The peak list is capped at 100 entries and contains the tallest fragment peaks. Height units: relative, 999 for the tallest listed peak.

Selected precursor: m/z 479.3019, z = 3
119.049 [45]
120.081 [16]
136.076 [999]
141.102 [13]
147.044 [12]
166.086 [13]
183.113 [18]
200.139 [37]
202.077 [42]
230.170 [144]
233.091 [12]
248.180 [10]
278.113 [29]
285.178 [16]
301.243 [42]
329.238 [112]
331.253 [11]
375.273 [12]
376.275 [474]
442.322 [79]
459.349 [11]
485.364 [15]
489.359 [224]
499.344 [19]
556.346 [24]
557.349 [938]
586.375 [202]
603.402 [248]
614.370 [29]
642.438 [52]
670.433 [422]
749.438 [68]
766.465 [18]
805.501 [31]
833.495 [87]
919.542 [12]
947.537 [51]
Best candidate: (tmt)-VIDLYNLK(tmt)
Confidence: 0.99
Runners-up: -
Calculated monoisotopic mass: 1434.8852 Da; Explained intensity: 92%; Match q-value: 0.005; Residues the ladder does not order: none
Peaks accounted for: 376.275 y(1), 489.359 y(2), 603.402 y(3), 766.465 y(4), 329.238 b(1), 442.322 b(2), 557.349 b(3), 670.433 b(4), 833.495 b(5), 947.537 b(6), 586.375 y(3)-NH3, 749.438 y(4)-NH3, 301.243 a(1), 642.438 a(4), 805.501 a(5), 919.542 a(6), 278.113 int. YN, 136.076 immonium Y, 230.170 intact tag

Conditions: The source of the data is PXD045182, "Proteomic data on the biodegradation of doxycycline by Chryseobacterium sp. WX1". Sample species: Chryseobacterium sp. P567. Proteolytic enzyme: trypsin. Acquisition: HCD on Orbitrap Exploris 480.